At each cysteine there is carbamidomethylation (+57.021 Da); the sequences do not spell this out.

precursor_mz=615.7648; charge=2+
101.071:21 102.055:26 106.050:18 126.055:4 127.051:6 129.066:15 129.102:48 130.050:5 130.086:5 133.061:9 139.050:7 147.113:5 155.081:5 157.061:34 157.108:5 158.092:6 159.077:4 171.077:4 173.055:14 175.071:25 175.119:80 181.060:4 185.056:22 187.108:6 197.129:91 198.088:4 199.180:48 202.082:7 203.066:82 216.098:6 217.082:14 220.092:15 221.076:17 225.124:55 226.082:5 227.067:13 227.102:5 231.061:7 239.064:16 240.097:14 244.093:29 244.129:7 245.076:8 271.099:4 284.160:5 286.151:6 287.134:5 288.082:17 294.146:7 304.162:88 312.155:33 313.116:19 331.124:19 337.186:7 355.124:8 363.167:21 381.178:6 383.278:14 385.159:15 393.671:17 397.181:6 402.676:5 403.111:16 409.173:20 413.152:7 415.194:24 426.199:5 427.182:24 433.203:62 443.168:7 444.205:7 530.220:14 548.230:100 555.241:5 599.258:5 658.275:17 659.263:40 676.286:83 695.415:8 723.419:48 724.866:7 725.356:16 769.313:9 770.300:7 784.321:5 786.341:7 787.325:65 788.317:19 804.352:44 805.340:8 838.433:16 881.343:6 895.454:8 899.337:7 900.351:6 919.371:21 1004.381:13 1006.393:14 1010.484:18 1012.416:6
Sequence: [-17.0265]-QLSDQQDEER
Certainty: very strong, 99%
Could also be: -
Elemental formula: C48H75N15O23 | Precursor error: -0.8 ppm | Bonds covered: 8 of 9 | From protein: EH domain-binding protein 1 (EHBP1, Q8NDI1) | Location: 852-861 | Species: Homo sapiens | Precursor neutral mass: 1229.515 Da | Residues whose order the peaks leave open: Q1-L2
Marked peaks:
175.119	y1
304.162	y2
433.203	y3
548.230	y4
676.286	y5
804.352	y6
402.676	y6(2+)
919.371	y7
1006.393	y8
225.124	b2
312.155	b3
427.182	b4
555.241	b5
157.108	y1-H2O
158.092	y1-NH3
286.151	y2-H2O
287.134	y2-NH3
415.194	y3-H2O
530.220	y4-H2O
658.275	y5-H2O
659.263	y5-NH3
786.341	y6-H2O
787.325	y6-NH3
393.671	y6-H2O(2+)
294.146	b3-H2O
409.173	b4-H2O
197.129	a2
284.160	a3
175.071	internal-SD-CO
185.056	internal-SD-H2O
203.066	internal-SD
216.098	internal-DQ-CO
217.082	internal-DE-CO
227.067	internal-DE-H2O
244.093	internal-DQ
245.076	internal-DE
313.116	internal-SDQ-H2O
331.124	internal-SDQ
444.205	internal-LSDQ
101.071	imm. Q
102.055	imm. E

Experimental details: The analysed material came from Homo sapiens. Experimental condition: run type: fraction series; material: post-mortem brain tissue; clinical group: dementia; fraction: ERLIC fraction 22. Peptides were produced with trypsin as the protease. Fragmentation | HCD.